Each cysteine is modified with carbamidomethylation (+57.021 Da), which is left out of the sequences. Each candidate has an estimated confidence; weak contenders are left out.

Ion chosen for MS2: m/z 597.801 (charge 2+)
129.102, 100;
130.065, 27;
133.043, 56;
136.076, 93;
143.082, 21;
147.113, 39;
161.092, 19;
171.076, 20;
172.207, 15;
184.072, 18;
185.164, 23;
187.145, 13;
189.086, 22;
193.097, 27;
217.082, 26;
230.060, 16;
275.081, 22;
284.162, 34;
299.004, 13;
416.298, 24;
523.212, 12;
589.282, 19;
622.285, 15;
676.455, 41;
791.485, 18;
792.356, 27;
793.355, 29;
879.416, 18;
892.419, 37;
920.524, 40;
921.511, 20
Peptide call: CNEDFLLRK (almost certain)
Modified residues: only the fixed ones; Molecular formula: C51H83N15O16S; Theoretical neutral mass: 1193.5863 Da; Intensity explained: 40%; Bonds covered: 5 of 8; Residues whose order the peaks leave open: C1-N2, F5-L6, L7-R8
Fragment annotation:
129.102 → y1-18
133.043 → a1
147.113 → y1
275.081 → b2
416.298 → y3
589.282 → precursor-17^2
676.455 → y5
791.485 → y6
920.524 → y7

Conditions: Sample details: organism: Plasmodium falciparum. Digestion of the proteins employed trypsin. The fragmentation method was HCD.